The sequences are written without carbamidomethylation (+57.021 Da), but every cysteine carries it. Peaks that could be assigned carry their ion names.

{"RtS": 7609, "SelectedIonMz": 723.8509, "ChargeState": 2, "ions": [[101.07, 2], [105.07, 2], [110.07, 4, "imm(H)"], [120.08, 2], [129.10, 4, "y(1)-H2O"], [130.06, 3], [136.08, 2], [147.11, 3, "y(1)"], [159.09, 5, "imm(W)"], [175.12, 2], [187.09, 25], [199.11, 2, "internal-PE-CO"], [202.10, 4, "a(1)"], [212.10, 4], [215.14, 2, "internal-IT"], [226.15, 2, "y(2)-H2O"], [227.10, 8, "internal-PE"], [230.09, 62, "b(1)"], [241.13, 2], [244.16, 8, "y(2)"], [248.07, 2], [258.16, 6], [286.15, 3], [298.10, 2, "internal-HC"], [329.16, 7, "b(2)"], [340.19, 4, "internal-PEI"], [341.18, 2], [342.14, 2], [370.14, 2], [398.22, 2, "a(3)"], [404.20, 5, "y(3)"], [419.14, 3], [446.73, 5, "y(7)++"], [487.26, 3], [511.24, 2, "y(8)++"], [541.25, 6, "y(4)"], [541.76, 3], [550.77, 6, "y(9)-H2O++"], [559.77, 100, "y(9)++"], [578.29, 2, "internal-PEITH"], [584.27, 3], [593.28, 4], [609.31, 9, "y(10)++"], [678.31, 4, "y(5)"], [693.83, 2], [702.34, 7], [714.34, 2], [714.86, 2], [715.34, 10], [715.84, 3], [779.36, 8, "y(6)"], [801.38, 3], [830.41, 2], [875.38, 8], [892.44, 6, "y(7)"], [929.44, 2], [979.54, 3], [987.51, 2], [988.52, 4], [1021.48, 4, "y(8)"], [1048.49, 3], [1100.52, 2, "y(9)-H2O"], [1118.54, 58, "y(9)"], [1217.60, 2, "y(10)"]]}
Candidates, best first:
1. [+43.0058]-WVPEITHHCPK	99%
Share of listed intensity explained: 72%
Backbone bonds with an ion: 10 of 10
Protein: Cell division control protein 42 homolog (CDC42, P60953)
Position in protein: 97-107

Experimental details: The sample was taken from Homo sapiens. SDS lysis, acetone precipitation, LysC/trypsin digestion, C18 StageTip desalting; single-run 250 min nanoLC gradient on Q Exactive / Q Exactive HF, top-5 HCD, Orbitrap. Sample conditions: material: cell line; strain: 59M. Proteolysis was carried out with trypsin. Fragmentation mode: HCD.